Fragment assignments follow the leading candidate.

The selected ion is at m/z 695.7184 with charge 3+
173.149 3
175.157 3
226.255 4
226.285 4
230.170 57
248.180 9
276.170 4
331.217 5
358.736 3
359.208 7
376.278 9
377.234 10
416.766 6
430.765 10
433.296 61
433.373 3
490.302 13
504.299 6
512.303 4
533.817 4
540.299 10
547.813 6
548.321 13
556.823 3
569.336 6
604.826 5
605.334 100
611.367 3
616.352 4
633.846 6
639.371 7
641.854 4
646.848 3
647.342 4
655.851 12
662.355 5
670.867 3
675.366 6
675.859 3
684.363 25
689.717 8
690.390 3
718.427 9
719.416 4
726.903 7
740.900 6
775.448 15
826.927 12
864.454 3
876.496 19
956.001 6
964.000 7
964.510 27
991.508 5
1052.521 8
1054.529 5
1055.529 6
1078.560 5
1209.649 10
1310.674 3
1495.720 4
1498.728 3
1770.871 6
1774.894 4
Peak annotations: 230.170 -> whole tag, 331.217 -> a1, 358.736 -> b2(2+), 359.208 -> b1, 376.278 -> y1, 430.765 -> b4(2+), 433.296 -> y2, 504.299 -> b5(2+), 547.813 -> b6(2+), 548.321 -> y3, 646.848 -> b8-H2O(2+), 647.342 -> b8-NH3(2+), 655.851 -> b8(2+), 684.363 -> b9(2+), 689.717 -> p-H2O(3+), 718.427 -> y5, 740.900 -> b10(2+), 775.448 -> y6, 826.927 -> b12(2+), 876.496 -> y7, 1078.560 -> y9, 1209.649 -> b7
Top hit: [TMT6plex]-EK[TMT6plex]GSFSDTGLGDGK[TMT6plex]
Est. probability: 0.99
PTMs: a TMT 6/10/11-plex tag on the N-terminus, a TMT 6/10/11-plex tag on K2 and a TMT 6/10/11-plex tag on K14; Theoretical neutral mass: 2084.1358 Da; Precursor error: -1.2 ppm; Matched intensity: 48%; From protein: Thyroid hormone receptor-associated protein 3 (THRAP3, Q9Y2W1); Protein's organism: Homo sapiens; Order not shown by the fragments: G3-S4

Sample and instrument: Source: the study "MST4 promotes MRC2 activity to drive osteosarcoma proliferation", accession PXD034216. Sample: Homo sapiens. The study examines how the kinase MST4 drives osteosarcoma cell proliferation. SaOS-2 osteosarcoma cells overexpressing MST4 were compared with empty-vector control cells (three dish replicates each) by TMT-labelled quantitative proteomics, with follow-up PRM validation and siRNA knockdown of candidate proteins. Sample conditions: strain: SaOS-2; material: osteosarcoma cells; tmt mix: MST4 overexpression and empty vector control, three replicates each. Proteolytic enzyme: trypsin. Recorded with HCD fragmentation (instrument: Orbitrap Fusion).